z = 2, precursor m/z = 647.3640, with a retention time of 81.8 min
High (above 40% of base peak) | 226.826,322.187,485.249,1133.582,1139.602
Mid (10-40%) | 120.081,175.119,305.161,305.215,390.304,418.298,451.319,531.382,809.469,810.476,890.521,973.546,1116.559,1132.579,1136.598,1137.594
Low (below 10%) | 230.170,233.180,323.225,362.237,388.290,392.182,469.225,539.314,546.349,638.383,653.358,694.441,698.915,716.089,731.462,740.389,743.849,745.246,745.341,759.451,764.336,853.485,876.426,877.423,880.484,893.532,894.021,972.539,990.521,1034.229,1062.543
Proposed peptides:
* (+304.21)-IIYDYFR, 99%
Chemical formula: C57[13C]7H93N11[15N]2O15
Monoisotopic mass: 1292.7090 Da
Mass error: +3.5 ppm
Measured neutral mass: 1292.713 Da
Peak labels: y(1) = 175.12, y(2) = 322.19, y(3) = 485.25, y(6) = 876.43, b(1) = 418.30, b(2) = 531.38, b(3) = 694.44, b(4) = 809.47, b(5) = 972.54, y(2)-NH3 = 305.16, a(1) = 390.30, IYD internal = 392.18, Imm-F = 120.08, cleaved tag = 305.22, y(6) isotope = 877.42

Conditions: Digestion protease: trypsin. Spectra from Orbitrap Fusion Lumos.